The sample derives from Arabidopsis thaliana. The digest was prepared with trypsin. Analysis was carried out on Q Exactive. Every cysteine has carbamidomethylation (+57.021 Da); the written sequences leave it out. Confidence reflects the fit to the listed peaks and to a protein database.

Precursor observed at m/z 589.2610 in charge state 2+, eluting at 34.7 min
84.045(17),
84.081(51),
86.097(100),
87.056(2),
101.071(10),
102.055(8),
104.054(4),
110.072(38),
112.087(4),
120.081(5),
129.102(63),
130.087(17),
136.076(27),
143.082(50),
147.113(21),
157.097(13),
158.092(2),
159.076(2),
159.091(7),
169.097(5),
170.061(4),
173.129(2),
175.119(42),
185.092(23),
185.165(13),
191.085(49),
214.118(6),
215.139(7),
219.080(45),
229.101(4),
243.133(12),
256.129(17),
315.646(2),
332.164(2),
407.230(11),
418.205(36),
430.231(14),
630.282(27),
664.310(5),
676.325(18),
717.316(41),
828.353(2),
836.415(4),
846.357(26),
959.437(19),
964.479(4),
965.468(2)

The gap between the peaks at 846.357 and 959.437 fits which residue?
The distance between the peaks is 113.080, which fits the residue mass of leucine or isoleucine (L/I), 113.084.

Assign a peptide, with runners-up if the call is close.
SMLESPDGGER (confident)

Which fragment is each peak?
86.097 is imm L/I | 191.085 is a(2) | 219.080 is b(2) | 175.119 is y(1) | 717.316 is y(7) | 418.205 is y(4) | 630.282 is y(6) | 846.357 is y(8) | 185.092 is int(SP) | 959.437 is y(9) | 84.045 is imm E-H2O | 157.097 is int(SP-CO) | 243.133 is int(LE) | 102.055 is imm E | 215.139 is int(LE-CO) | 112.087 is imm R-NH3 | 104.054 is imm M | 332.164 is b(3) | 315.646 is y(6)++ | 158.092 is y(1)-NH3 | 828.353 is y(8)-H2O